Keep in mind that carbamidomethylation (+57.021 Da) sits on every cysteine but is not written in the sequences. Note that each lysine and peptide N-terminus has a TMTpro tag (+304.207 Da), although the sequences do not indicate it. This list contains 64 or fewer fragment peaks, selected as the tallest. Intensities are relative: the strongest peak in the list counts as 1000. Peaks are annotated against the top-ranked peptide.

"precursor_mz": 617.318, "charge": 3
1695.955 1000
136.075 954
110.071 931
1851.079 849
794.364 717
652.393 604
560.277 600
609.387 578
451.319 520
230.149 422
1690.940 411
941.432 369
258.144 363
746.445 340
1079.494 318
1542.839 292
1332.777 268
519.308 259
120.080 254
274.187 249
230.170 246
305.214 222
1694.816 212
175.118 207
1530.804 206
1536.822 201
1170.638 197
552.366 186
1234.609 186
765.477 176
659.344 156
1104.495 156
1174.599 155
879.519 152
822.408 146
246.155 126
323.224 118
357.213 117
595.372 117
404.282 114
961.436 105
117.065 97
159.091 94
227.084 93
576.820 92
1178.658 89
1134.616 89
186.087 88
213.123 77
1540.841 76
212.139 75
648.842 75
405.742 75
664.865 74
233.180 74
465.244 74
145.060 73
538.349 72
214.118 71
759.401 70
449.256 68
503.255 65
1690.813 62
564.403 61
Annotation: Imm-Y = 136.075; Imm-H = 110.071; b4 = 794.364; y3 = 609.387; y1 = 451.319; b5 = 941.432; y4 = 746.445; Imm-F = 120.080; intact tag = 305.214; y2 = 552.366; b6 = 1104.495; b1 = 465.244
Possible sequences:
1. CVDDFYHGTK	0.99
Bond coverage: 7 of 9
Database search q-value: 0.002
Protein's organism: Rattus norvegicus
Cleavage: one end was not made by the enzyme

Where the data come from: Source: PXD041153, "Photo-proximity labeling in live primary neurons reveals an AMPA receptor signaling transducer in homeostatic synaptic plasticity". Taxon: Rattus norvegicus. Experimental condition: material: primary neurons. Enzyme: trypsin. Which instrument? Orbitrap Exploris 480. Fragment m/z values are singly charged equivalents where a charge could be assigned, and as recorded otherwise.